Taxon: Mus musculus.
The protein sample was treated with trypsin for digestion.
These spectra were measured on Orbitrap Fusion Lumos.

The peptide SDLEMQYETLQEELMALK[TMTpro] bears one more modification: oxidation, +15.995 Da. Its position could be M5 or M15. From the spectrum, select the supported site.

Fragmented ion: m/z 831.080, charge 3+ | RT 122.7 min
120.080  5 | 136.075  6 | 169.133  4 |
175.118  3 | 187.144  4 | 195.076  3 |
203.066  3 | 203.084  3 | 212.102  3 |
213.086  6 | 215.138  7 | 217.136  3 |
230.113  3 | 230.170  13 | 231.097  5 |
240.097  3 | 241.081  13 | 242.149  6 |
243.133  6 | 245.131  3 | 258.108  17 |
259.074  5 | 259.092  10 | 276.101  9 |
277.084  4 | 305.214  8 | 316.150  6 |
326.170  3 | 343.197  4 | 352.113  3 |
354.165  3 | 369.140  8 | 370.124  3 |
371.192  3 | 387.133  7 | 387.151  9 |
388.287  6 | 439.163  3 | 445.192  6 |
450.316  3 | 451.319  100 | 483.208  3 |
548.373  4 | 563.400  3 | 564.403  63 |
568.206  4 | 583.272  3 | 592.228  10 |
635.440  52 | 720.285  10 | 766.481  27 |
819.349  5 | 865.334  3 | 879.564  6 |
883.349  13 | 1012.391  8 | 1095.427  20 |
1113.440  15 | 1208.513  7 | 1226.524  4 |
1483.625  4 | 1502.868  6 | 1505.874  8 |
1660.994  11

For y4+ at 766.481, b7+ at 883.349 and b9+ at 1113.440, M5 gives a match and placement on M15 gives none. The modification is located at M5, i.e. SDLEM[Oxidation]QYETLQEELMALK[TMTpro].

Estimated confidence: secure, 99%
Peaks accounted for: 136.08 = Y immonium, 187.14 = internal TL-CO, 203.07 = b2+, 203.08 = internal MA, 213.09 = internal ET-H2O, 215.14 = internal TL, 217.14 = internal LM-CO, 230.11 = internal QE-CO, 231.10 = internal ET, 240.10 = internal QE-H2O, 241.08 = internal EE-H2O, 242.15 = internal LQ, 243.13 = internal LE, 245.13 = internal LM, 258.11 = internal QE, 259.07 = internal EM[Oxidation]-H2O, 259.09 = internal EE, 276.10 = internal M[Oxidation]Q, 277.08 = internal EM[Oxidation], 305.21 = cleaved tag, 316.15 = b3+, 343.20 = internal TLQ, 369.14 = internal QEE-H2O, 371.19 = internal LQE, 387.15 = internal QEE, 439.16 = internal M[Oxidation]QY, 445.19 = b4+, 451.32 = y1+, 564.40 = y2+, 568.21 = internal EM[Oxidation]QY, 592.23 = b5+, 635.44 = y3+, 720.29 = b6+, 766.48 = y4+, 819.35 = b7-CH4SO+, 865.33 = b7-H2O+, 879.56 = y5+, 883.35 = b7+, 1012.39 = b8+, 1095.43 = b9-H2O+, 1113.44 = b9+, 1208.51 = b10-H2O+, 1226.52 = b10+, 1483.63 = b12+